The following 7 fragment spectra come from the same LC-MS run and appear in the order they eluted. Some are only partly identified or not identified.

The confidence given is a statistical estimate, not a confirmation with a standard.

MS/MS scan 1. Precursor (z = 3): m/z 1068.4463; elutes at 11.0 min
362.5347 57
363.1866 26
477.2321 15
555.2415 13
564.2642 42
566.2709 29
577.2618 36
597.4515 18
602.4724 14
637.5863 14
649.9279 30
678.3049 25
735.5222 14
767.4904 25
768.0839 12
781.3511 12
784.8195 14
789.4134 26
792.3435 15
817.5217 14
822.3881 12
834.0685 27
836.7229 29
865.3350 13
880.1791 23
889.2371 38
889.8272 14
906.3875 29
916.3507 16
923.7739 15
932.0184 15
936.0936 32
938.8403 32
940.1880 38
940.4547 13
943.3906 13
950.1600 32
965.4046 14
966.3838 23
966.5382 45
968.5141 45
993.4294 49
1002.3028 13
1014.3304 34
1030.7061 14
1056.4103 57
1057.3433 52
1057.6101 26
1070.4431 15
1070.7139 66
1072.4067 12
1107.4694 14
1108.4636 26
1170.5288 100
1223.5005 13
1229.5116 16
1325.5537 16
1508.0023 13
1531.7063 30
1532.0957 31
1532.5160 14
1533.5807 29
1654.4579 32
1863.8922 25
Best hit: GGGSGIHTNSN[Deamidated]NNNNSNNNNNNSNNNSNTDK
Confidence: 0.20
Other contenders: GGGSGIHTNSNNNN[Deamidated]NSNNNNNNSNNNSNTDK 0.20; GGGSGIHTNSNNN[Deamidated]NNSNNNNNNSNNNSNTDK 0.15; GGGSGIHTNSNN[Deamidated]NNNSNNNNNNSNNNSNTDK 0.10
Matched peaks (best match):
362.5347 57 ?
363.1866 26 y_3
477.2321 15 y_4
555.2415 13 ?
564.2642 42 y_5
566.2709 29 b_7
577.2618 36 ?
597.4515 18 ?
602.4724 14 ?
637.5863 14 ?
649.9279 30 ?
678.3049 25 y_6
735.5222 14 ?
767.4904 25 ?
768.0839 12 ?
781.3511 12 b_9
784.8195 14 ?
789.4134 26 ?
792.3435 15 y_7
817.5217 14 ?
822.3881 12 ?
834.0685 27 ?
836.7229 29 ?
865.3350 13 ?
880.1791 23 ?
889.2371 38 ?
889.8272 14 ?
906.3875 29 y_8
916.3507 16 ?
923.7739 15 ?
932.0184 15 ?
936.0936 32 ?
938.8403 32 ?
940.1880 38 ?
940.4547 13 ?
943.3906 13 ?
950.1600 32 ?
965.4046 14 b_11-H2O
966.3838 23 b_11-NH3
966.5382 45 ?
968.5141 45 ?
993.4294 49 y_9
1002.3028 13 ?
1014.3304 34 ?
1030.7061 14 ?
1056.4103 57 ?
1057.3433 52 ?
1057.6101 26 ?
1070.4431 15 ?
1070.7139 66 ?
1072.4067 12 ?
1107.4694 14 y_10
1108.4636 26 ?
1170.5288 100 ?
1223.5005 13 ?
1229.5116 16 ?
1325.5537 16 b_14
1508.0023 13 ?
1531.7063 30 ?
1532.0957 31 ?
1532.5160 14 ?
1533.5807 29 ?
1654.4579 32 ?
1863.8922 25 ?

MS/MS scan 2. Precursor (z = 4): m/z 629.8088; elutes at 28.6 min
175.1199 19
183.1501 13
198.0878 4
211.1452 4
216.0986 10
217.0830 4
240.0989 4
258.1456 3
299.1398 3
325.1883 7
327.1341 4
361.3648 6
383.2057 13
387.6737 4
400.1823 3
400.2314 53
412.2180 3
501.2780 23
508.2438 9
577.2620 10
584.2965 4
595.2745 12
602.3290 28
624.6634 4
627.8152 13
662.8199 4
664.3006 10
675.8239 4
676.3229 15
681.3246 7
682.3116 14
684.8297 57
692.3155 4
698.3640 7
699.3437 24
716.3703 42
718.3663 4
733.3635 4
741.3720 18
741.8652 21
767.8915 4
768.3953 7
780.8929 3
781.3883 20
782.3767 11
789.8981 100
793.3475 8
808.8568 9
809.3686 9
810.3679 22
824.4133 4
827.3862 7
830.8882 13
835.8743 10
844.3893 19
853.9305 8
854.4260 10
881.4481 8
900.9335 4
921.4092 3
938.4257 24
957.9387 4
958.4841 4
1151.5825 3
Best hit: no peptide assigned

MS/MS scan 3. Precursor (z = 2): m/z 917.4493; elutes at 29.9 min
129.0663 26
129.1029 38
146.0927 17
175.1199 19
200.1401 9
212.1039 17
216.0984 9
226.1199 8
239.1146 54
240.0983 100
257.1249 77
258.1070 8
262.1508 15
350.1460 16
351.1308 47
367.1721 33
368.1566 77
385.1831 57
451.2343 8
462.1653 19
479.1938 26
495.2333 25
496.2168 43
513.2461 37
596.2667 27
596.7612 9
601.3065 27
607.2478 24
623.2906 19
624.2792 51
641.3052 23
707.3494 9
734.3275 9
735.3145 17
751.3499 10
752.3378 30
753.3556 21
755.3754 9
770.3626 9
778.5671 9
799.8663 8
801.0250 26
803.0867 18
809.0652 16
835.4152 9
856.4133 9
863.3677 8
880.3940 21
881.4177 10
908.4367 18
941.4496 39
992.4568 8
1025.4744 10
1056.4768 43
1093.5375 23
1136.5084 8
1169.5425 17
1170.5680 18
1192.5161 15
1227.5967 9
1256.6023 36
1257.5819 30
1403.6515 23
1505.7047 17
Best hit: AKETFSIDGESHLAGDR with an M+1 precursor
Confidence: 0.90
Molecular formula: C77H121N23O29
Explained intensity: 15%
Matched peaks:
129.0663 26 ?
129.1029 38 ?
146.0927 17 ?
175.1199 19 y_1
200.1401 9 b_2
212.1039 17 ?
216.0984 9 ?
226.1199 8 ?
239.1146 54 ?
240.0983 100 ?
257.1249 77 ?
258.1070 8 ?
262.1508 15 ?
350.1460 16 ?
351.1308 47 ?
367.1721 33 ?
368.1566 77 ?
385.1831 57 ?
451.2343 8 ?
462.1653 19 ?
479.1938 26 ?
495.2333 25 ?
496.2168 43 ?
513.2461 37 ?
596.2667 27 ?
596.7612 9 ?
601.3065 27 ?
607.2478 24 ?
623.2906 19 ?
624.2792 51 ?
641.3052 23 ?
707.3494 9 ?
734.3275 9 ?
735.3145 17 ?
751.3499 10 ?
752.3378 30 ?
753.3556 21 ?
755.3754 9 y_7
770.3626 9 ?
778.5671 9 ?
799.8663 8 ?
801.0250 26 ?
803.0867 18 ?
809.0652 16 ?
835.4152 9 ?
856.4133 9 ?
863.3677 8 ?
880.3940 21 ?
881.4177 10 y_16(2+)
908.4367 18 parent-NH3(2+)
941.4496 39 y_9
992.4568 8 ?
1025.4744 10 ?
1056.4768 43 y_10
1093.5375 23 ?
1136.5084 8 ?
1169.5425 17 y_11
1170.5680 18 ?
1192.5161 15 ?
1227.5967 9 ?
1256.6023 36 y_12
1257.5819 30 ?
1403.6515 23 y_13
1505.7047 17 ?

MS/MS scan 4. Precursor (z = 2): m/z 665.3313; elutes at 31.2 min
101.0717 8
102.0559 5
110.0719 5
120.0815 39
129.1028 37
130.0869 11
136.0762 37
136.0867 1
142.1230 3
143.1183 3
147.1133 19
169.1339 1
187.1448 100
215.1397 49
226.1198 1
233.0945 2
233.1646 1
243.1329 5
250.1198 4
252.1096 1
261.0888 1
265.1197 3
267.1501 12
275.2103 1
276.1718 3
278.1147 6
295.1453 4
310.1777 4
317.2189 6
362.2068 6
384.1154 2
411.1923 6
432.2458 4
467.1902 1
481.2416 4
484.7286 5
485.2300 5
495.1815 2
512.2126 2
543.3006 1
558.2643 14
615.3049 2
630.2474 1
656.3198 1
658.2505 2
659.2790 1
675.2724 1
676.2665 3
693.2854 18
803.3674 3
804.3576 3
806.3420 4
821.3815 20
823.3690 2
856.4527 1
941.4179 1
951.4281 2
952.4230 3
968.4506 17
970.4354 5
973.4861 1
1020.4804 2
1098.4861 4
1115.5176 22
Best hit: TIFFKD[Dehydrated]DGNYK
Confidence: 0.45
Other contenders: TIFFKDD[Dehydrated]GNYK 0.45
Matched peaks (best match):
101.0717 8 ?
102.0559 5 ?
110.0719 5 ?
120.0815 39 immonium F
129.1028 37 y_1-H2O
130.0869 11 y_1-NH3
136.0762 37 immonium Y
136.0867 1 ?
142.1230 3 ?
143.1183 3 ?
147.1133 19 y_1
169.1339 1 ?
187.1448 100 a_2
215.1397 49 b_2
226.1198 1 internal KD[Dehydrated]
233.0945 2 ?
233.1646 1 ?
243.1329 5 ?
250.1198 4 internal NY-CO
252.1096 1 ?
261.0888 1 ?
265.1197 3 ?
267.1501 12 internal FF-CO
275.2103 1 ?
276.1718 3 internal FK
278.1147 6 internal NY
295.1453 4 internal FF
310.1777 4 y_2
317.2189 6 ?
362.2068 6 b_3
384.1154 2 internal D[Dehydrated]DGN
411.1923 6 y_7(2+)
432.2458 4 ?
467.1902 1 ?
481.2416 4 y_4
484.7286 5 y_8(2+)
485.2300 5 y_8(2+) 13C
495.1815 2 ?
512.2126 2 ?
543.3006 1 ?
558.2643 14 y_9(2+)
615.3049 2 ?
630.2474 1 ?
656.3198 1 parent-H2O(2+)
658.2505 2 ?
659.2790 1 ?
675.2724 1 y_6-H2O
676.2665 3 ?
693.2854 18 y_6
803.3674 3 y_7-H2O
804.3576 3 y_7-NH3
806.3420 4 ?
821.3815 20 y_7
823.3690 2 ?
856.4527 1 ?
941.4179 1 ?
951.4281 2 y_8-NH3
952.4230 3 ?
968.4506 17 y_8
970.4354 5 ?
973.4861 1 ?
1020.4804 2 b_9
1098.4861 4 y_9-NH3
1115.5176 22 y_9

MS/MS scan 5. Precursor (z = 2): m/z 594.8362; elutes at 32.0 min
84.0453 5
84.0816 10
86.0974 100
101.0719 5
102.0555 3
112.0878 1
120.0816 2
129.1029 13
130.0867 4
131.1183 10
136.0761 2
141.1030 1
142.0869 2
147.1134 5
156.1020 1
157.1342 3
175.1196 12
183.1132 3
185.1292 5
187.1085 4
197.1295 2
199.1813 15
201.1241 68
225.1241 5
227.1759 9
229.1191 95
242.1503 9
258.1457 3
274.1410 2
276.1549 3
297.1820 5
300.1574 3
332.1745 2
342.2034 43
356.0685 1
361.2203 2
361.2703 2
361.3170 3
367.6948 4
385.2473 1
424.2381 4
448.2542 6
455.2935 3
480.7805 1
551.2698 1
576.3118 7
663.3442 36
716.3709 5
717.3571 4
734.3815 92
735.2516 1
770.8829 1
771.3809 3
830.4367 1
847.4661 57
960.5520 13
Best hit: DLLIASQSK[Carboxymethyl]R
Confidence: 0.75
Matched peaks:
84.0453 5 immonium Q-NH3
84.0816 10 ?
86.0974 100 immonium L/I
101.0719 5 immonium Q
102.0555 3 ?
112.0878 1 immonium R-NH3
120.0816 2 ?
129.1029 13 ?
130.0867 4 ?
131.1183 10 ?
136.0761 2 ?
141.1030 1 ?
142.0869 2 ?
147.1134 5 ?
156.1020 1 ?
157.1342 3 internal IA-CO
175.1196 12 y_1
183.1132 3 ?
185.1292 5 internal IA
187.1085 4 ?
197.1295 2 ?
199.1813 15 internal LL-CO
201.1241 68 a_2
225.1241 5 ?
227.1759 9 internal LL
229.1191 95 b_2
242.1503 9 ?
258.1457 3 ?
274.1410 2 internal SK[Carboxymethyl]
276.1549 3 ?
297.1820 5 ?
300.1574 3 ?
332.1745 2 y_5(2+)
342.2034 43 b_3
356.0685 1 ?
361.2203 2 y_2
361.2703 2 ?
361.3170 3 ?
367.6948 4 y_6(2+)
385.2473 1 internal LIAS
424.2381 4 y_7(2+)
448.2542 6 y_3
455.2935 3 ?
480.7805 1 y_8(2+)
551.2698 1 ?
576.3118 7 y_4
663.3442 36 y_5
716.3709 5 y_6-H2O
717.3571 4 y_6-NH3
734.3815 92 y_6
735.2516 1 ?
770.8829 1 ?
771.3809 3 ?
830.4367 1 y_7-NH3
847.4661 57 y_7
960.5520 13 y_8

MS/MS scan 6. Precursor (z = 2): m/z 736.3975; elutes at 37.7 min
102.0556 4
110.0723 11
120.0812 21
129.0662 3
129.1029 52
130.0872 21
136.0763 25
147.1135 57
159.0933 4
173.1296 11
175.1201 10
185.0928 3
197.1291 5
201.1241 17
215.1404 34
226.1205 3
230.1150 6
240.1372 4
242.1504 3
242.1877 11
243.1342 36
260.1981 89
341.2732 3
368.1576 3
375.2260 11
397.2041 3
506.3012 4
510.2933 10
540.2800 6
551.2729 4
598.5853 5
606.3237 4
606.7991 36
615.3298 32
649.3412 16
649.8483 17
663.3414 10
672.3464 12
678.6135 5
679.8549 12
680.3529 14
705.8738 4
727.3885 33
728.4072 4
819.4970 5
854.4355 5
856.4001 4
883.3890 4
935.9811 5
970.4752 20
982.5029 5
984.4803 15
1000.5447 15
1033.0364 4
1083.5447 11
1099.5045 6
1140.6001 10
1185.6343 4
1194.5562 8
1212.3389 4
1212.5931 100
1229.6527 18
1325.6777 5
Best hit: LETQSQFKLDIK with a sodium ion in place of a proton (+21.982 Da); the site is not settled
Confidence: 0.90
Matched peaks:
102.0556 4 immonium E
110.0723 11 ?
120.0812 21 immonium F
129.0662 3 ?
129.1029 52 y_1-H2O
130.0872 21 y_1-NH3
136.0763 25 ?
147.1135 57 y_1
159.0933 4 ?
173.1296 11 ?
175.1201 10 ?
185.0928 3 ?
197.1291 5 ?
201.1241 17 ?
215.1404 34 a_2
226.1205 3 ?
230.1150 6 internal TQ
240.1372 4 ?
242.1504 3 ?
242.1877 11 y_2-H2O
243.1342 36 b_2
260.1981 89 y_2
341.2732 3 ?
368.1576 3 ?
375.2260 11 ?
397.2041 3 y_3
506.3012 4 ?
510.2933 10 y_4
540.2800 6 ?
551.2729 4 ?
598.5853 5 ?
606.3237 4 y_10-H2O(2+)
606.7991 36 b_10(2+)
615.3298 32 y_10(2+)
649.3412 16 ?
649.8483 17 ?
663.3414 10 b_11(2+)
672.3464 12 ?
678.6135 5 ?
679.8549 12 y_11(2+)
680.3529 14 y_11(2+) 13C
705.8738 4 ?
727.3885 33 parent-H2O(2+)
728.4072 4 ?
819.4970 5 ?
854.4355 5 ?
856.4001 4 ?
883.3890 4 ?
935.9811 5 ?
970.4752 20 ?
982.5029 5 ?
984.4803 15 ?
1000.5447 15 y_8
1033.0364 4 ?
1083.5447 11 ?
1099.5045 6 ?
1140.6001 10 ?
1185.6343 4 ?
1194.5562 8 ?
1212.3389 4 ?
1212.5931 100 b_10
1229.6527 18 y_10
1325.6777 5 b_11

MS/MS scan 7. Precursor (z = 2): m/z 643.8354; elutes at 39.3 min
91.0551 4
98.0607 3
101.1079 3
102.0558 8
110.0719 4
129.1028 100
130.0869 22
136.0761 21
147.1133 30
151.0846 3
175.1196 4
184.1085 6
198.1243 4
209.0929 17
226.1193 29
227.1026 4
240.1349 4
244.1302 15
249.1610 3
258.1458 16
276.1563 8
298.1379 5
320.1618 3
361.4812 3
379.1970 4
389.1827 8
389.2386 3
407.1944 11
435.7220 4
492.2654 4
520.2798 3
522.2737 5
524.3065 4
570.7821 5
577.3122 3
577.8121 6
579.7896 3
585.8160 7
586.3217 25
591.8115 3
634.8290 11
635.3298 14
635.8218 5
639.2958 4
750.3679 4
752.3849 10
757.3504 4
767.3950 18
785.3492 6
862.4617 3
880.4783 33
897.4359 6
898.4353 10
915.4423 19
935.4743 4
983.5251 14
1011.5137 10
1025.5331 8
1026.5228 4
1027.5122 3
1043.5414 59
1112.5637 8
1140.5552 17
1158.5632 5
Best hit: DKYINELLEK + a sodium ion in place of a proton (+21.982 Da) (site open)
Confidence: 0.90
Matched peaks:
91.0551 4 ?
98.0607 3 ?
101.1079 3 immonium K
102.0558 8 immonium E
110.0719 4 ?
129.1028 100 y_1-H2O
130.0869 22 y_1-NH3
136.0761 21 immonium Y
147.1133 30 y_1
151.0846 3 ?
175.1196 4 ?
184.1085 6 ?
198.1243 4 ?
209.0929 17 ?
226.1193 29 b_2-H2O
227.1026 4 b_2-NH3
240.1349 4 ?
244.1302 15 b_2
249.1610 3 ?
258.1458 16 y_2-H2O
276.1563 8 y_2
298.1379 5 ?
320.1618 3 ?
361.4812 3 ?
379.1970 4 a_3
389.1827 8 b_3-H2O
389.2386 3 y_3
407.1944 11 b_3
435.7220 4 ?
492.2654 4 ?
520.2798 3 b_4
522.2737 5 y_8(2+)
524.3065 4 ?
570.7821 5 b_9(2+)
577.3122 3 y_9-H2O(2+)
577.8121 6 y_9-NH3(2+)
579.7896 3 ?
585.8160 7 ?
586.3217 25 y_9(2+)
591.8115 3 ?
634.8290 11 parent-H2O(2+)
635.3298 14 parent-NH3(2+)
635.8218 5 ?
639.2958 4 ?
750.3679 4 y_6-NH3
752.3849 10 ?
757.3504 4 a_6
767.3950 18 y_6
785.3492 6 b_6
862.4617 3 y_7-H2O
880.4783 33 y_7
897.4359 6 ?
898.4353 10 b_7
915.4423 19 ?
935.4743 4 ?
983.5251 14 a_8
1011.5137 10 b_8
1025.5331 8 y_8-H2O
1026.5228 4 y_8-NH3
1027.5122 3 ?
1043.5414 59 y_8
1112.5637 8 a_9
1140.5552 17 b_9
1158.5632 5 ?

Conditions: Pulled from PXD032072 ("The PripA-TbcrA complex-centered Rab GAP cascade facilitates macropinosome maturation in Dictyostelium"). Sample organism: Dictyostelium discoideum. The digesting enzyme was trypsin. Setup: Q Exactive, HCD.